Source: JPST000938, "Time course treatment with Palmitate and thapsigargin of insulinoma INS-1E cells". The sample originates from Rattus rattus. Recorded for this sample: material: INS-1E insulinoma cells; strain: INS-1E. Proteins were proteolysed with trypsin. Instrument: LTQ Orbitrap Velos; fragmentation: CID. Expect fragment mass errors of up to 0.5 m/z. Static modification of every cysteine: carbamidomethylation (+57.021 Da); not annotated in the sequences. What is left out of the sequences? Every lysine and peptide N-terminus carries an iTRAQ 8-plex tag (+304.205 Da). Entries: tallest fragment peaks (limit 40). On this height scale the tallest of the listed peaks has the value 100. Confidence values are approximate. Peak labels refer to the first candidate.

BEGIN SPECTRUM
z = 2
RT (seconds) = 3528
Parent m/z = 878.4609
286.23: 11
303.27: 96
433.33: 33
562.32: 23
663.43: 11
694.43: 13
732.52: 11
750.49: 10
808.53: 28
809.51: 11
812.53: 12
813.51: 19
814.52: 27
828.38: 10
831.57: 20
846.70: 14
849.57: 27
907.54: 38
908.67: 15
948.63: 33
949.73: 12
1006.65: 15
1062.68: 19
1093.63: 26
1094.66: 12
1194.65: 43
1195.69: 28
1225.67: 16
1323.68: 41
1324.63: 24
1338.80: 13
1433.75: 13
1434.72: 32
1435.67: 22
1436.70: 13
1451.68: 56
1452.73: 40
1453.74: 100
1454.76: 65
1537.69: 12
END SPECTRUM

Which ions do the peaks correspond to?
303.27 y2, 694.43 y5, 808.53 y6, 907.54 y7, 1006.65 y8, 1093.63 y9, 1194.65 y10, 1323.68 y11, 433.33 b1, 562.32 b2, 663.43 b3, 750.49 b4, 849.57 b5, 948.63 b6, 1062.68 b7, 1225.67 b8, 1338.80 b9, 1453.74 b10, 286.23 y2-NH3, 732.52 b4-H2O, 831.57 b5-H2O, 809.51 y6 M+1, 908.67 y7 M+1, 949.73 b6 M+1, 1094.66 y9 M+1, 1195.69 y10 M+1, 1324.63 y11 M+1, 1454.76 b10 M+1

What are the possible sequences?
- QETSVVNYIDQR: 0.99

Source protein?
Proton-activated chloride channel (Pacc1, Q66H28, Rattus norvegicus), residues 260 to 271.

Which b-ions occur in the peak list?
b1, b2, b3, b4, b5, b6, b7, b8, b9 and b10.

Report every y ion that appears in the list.
y2, y5, y6, y7, y8, y9, y10 and y11.